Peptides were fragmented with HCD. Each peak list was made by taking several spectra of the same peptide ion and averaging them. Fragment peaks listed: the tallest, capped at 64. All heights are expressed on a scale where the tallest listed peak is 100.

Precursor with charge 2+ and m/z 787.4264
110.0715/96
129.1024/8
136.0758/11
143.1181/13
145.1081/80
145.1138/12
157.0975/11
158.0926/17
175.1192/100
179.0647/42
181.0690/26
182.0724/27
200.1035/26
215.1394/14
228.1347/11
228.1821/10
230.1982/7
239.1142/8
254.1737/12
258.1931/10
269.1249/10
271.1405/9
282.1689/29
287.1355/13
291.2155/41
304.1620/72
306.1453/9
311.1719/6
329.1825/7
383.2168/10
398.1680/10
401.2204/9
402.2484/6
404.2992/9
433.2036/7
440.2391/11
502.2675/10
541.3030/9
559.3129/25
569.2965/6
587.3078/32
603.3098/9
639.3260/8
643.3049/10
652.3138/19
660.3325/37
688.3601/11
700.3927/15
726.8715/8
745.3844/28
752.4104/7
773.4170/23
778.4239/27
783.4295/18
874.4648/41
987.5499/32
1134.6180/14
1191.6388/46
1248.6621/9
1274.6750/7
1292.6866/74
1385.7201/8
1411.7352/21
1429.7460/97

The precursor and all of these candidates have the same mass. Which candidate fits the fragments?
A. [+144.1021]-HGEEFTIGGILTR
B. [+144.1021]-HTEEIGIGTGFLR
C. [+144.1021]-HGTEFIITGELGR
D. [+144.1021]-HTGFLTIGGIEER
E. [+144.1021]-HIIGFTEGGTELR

D, peptide [+144.1021]-HTGFLTIGGIEER. Count of matched b and y ions: 4 for A, 6 for B, 7 for C, 17 for D and 4 for E.

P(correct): 0.99
Peak annotations:
110.07 → immonium H
145.11 → tag ion
158.09 → y1-NH3
175.12 → y1
215.14 → int. LT
228.13 → int. IGG
254.17 → a1
282.17 → b1
287.14 → y2-NH3
304.16 → y2
306.15 → int. TGF
329.18 → int. TIGG
383.22 → b2
401.22 → b6 2+
433.20 → y3
440.24 → b3
559.31 → a4
569.30 → b4-H2O
587.31 → b4
603.31 → y5
643.30 → y6-NH3
660.33 → y6
700.39 → b5
773.42 → y7
778.42 → parent-H2O 2+
783.43 → b6-H2O
874.46 → y8
987.55 → y9
1134.62 → y10
1191.64 → y11
1274.68 → y12-H2O
1292.69 → y12